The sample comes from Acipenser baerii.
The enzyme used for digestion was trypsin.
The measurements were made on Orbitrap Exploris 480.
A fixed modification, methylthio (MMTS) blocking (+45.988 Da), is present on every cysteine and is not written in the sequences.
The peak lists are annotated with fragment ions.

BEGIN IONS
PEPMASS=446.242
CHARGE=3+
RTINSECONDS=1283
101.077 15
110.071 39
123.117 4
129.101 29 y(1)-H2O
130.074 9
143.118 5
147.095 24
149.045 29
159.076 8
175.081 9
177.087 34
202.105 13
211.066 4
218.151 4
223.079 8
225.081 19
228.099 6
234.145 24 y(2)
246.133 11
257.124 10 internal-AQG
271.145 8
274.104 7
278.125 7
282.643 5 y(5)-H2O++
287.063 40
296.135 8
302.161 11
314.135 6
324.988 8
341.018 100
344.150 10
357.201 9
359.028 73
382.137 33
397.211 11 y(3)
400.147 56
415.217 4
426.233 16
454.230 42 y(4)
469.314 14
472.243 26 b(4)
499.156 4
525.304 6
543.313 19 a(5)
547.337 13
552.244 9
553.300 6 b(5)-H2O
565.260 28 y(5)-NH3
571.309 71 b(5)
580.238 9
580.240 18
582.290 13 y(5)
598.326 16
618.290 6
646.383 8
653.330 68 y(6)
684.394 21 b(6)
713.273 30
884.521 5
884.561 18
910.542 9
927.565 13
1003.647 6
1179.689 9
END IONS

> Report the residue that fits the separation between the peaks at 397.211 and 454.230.
Measured gap 57.019 versus residue mass 57.021: a match to glycine (G).

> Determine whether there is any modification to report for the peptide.
No reportable modification.

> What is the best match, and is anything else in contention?
KVEDVIAQGYSK
Assignment confidence: near certain

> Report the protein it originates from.
Large ribosomal subunit protein P2 (EOD39_14061, A0A444U488, Acipenser ruthenus), residues 50 to 61 (other genes whose proteins hold it: 1).

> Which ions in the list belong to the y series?
y2, y3, y4, y5 and y6.

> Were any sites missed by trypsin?
No cut occurred after K1, so the count is 1.

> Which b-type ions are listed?
b4, b5 and b6.